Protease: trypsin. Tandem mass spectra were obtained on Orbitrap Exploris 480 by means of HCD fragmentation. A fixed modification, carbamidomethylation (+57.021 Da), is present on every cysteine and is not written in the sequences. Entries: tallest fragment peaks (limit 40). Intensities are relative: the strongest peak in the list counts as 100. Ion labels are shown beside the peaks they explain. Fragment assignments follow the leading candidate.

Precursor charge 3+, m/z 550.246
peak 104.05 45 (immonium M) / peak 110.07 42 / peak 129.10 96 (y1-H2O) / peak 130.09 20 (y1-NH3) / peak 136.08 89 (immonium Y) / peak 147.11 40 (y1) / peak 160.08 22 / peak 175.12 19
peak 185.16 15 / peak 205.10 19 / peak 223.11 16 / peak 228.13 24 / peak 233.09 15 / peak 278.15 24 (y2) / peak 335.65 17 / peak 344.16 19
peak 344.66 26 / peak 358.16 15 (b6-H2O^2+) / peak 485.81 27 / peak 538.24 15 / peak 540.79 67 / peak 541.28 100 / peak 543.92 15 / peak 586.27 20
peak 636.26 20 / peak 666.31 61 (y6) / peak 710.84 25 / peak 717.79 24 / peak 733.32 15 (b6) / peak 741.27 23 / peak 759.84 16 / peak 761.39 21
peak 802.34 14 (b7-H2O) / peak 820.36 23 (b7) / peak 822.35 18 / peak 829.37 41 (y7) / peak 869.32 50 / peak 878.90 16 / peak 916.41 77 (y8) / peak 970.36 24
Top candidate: YRDNPSSYDSSVMK (90%)
Modified residues: none
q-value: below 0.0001